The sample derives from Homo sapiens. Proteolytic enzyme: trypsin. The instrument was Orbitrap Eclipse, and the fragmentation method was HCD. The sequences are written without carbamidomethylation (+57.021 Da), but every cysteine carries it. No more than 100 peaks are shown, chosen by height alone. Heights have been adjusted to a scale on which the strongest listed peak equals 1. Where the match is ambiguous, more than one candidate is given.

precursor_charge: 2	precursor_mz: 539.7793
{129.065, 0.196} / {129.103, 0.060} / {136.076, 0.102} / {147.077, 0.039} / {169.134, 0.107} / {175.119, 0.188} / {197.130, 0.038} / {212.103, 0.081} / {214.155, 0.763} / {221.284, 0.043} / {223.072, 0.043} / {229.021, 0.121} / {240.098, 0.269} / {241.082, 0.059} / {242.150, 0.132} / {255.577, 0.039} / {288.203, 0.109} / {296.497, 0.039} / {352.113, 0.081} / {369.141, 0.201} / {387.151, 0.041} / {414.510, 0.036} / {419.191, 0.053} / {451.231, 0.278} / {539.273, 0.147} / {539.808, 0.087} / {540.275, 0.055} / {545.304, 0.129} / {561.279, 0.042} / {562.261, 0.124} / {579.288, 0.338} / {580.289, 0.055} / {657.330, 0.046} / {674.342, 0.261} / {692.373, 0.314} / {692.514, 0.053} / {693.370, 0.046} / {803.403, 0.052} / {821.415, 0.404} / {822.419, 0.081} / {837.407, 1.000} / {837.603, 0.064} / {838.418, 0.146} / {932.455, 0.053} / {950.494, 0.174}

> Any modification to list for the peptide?
No, none.

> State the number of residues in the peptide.
It has 8 residues.

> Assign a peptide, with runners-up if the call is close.
  QLKEEFER	fairly confident, 85%

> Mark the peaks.
y1	175.119
y3	451.231
y6	837.407
y7	950.494
b2	242.150
y4-H2O	562.261
a2	214.155
y6 isotope	838.418

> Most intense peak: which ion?
The ion observed at m/z 837.407 is y6. It represents the last 6 residues (KEEFER), charge 1+.